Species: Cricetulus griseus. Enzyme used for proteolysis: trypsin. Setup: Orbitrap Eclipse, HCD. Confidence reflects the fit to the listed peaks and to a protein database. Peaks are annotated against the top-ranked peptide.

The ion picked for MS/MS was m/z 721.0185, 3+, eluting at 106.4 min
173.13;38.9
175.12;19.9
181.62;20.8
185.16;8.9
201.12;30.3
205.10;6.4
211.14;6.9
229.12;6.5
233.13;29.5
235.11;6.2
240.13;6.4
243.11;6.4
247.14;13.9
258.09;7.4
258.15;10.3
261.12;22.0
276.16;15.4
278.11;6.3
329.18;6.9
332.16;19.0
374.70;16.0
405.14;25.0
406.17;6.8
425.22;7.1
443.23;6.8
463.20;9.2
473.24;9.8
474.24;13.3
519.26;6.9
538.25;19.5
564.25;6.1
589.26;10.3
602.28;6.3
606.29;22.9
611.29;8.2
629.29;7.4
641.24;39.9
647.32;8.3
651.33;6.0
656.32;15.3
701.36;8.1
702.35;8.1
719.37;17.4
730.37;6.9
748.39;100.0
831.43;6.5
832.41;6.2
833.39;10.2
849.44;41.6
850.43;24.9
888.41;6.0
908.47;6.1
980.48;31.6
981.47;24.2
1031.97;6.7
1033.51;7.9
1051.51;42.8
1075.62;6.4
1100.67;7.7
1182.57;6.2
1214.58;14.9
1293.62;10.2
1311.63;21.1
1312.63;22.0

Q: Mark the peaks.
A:
y2 +EK: 276.16
y4 +FD: 538.25
y5 +I: 651.33
y6 +P: 748.39
y6++: 374.70
y7 +T: 849.44
y7++: 425.22
y8 +M: 980.48
y9 +A: 1051.51
y10 +Y: 1214.58
y11 +P: 1311.63
y11++: 656.32
b2 +SL: 201.12
b3 +Q: 329.18
b4 +N: 443.23
b5 +Y: 606.29
b6 +I: 719.37
y2-H2O: 258.15
y6-H2O: 730.37
y7-H2O: 831.43
y9-H2O: 1033.51
y11-H2O: 1293.62
y11-H2O++: 647.32
b5-NH3: 589.26
b6-H2O: 701.36
b6-NH3: 702.35
b7-H2O: 832.41
b7-NH3: 833.39
a2: 173.13
int PI: 211.14
int PY-CO: 233.13
int YA: 235.11
int QN: 243.11
int PY: 261.12
int NY: 278.11
int PYA: 332.16
int QNY: 406.17
int MPYA: 463.20
int PIFD: 473.24
int LQNY: 519.26
int PYAMT: 564.25
int PIFDE: 602.28
y11 13C: 1312.63

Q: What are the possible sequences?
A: SLQNYIMPYAMTPIFDEK
Conf.: very high, 99%

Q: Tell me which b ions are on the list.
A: b2, b3, b4, b5 and b6.

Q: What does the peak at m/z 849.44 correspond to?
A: m/z 849.44 = y7; the last 7 residues (TPIFDEK), charge 1+.

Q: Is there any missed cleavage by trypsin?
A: It has none.

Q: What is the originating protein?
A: Putative small subunit processome component 20 like protein (H671_1g1908, A0A061IKS1), residues 1615 to 1632 (other genes whose proteins hold it: 1).